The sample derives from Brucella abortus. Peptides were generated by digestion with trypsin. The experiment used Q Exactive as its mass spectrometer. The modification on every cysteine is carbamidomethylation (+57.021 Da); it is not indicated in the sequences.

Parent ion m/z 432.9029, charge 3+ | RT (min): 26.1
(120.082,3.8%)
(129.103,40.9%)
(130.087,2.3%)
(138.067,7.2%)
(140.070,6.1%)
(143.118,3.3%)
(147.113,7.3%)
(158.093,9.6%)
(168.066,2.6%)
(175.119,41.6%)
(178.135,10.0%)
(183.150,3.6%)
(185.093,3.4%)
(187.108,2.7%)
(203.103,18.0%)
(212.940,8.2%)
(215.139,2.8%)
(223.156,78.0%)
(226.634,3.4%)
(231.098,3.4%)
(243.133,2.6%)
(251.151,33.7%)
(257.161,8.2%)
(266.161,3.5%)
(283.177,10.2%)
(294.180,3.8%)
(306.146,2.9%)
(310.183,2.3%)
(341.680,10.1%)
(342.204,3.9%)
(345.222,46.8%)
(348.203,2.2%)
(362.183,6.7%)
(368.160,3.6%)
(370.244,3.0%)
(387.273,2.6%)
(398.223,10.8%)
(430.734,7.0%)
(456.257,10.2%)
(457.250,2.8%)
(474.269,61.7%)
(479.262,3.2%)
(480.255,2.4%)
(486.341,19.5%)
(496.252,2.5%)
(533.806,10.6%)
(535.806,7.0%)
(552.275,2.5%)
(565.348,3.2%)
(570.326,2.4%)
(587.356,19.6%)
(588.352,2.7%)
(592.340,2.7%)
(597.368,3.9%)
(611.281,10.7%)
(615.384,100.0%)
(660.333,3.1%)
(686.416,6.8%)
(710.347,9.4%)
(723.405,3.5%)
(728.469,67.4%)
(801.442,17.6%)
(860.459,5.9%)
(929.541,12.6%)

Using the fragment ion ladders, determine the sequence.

Precursor: m/z 432.9029; charge: 3+; neutral mass: 1295.687 Da.

y series, reading in from the C-terminus, initial value water plus a proton (19.018):
y1 175.119: +156.101 = R
y3 345.222: +170.103 = tentatively A + V, or G + L/I, order unknown
y4 474.269: +129.047 = E
y5 587.356: +113.087 = L/I
y6 686.416: +99.060 = V
y7 801.442: +115.026 = D
y8 929.541: +128.099 = K
From the end of the y ladder to the whole peptide (MH+): 367.15 = a gap, left open

In the b series, reading runs from the N-terminus and begins at a proton (1.007):
b2 231.098: +230.091 = tentatively E + T, or M + V, order unknown
b3 368.160: +137.062 = H
b4 496.252: +128.092 = K
b5 611.281: +115.029 = D
b6 710.347: +99.066 = V

That gives [230.091]HKDVLE[170.103]R; these steps do not settle the rest. Any L could be I.

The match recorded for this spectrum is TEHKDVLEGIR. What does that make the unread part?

Gap 230.091 -> TE (230.090)
Gap 170.103 -> GI (170.106)
The peptide's calculated mass is 1295.683 Da.

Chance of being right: 99%
Ion assignments: y1 (175.119), y3 (345.222), y4 (474.269), y5 (587.356), y5 2+ (294.180), y6 (686.416), y7 (801.442), y8 (929.541), y9 2+ (533.806), b2 (231.098), b3 (368.160), b4 (496.252), b5 (611.281), b5 2+ (306.146), b6 (710.347), y1-NH3 (158.093), y4-H2O (456.257), y5-NH3 (570.326), a2 (203.103), int. VLE (342.204), int. HKDV (480.255)
Probably mixed in: HIEVIVR (2+), giving b2 (251.151), y3 (387.273), b4 (479.262), y4 (486.341), y5 (615.384), y6 (728.469)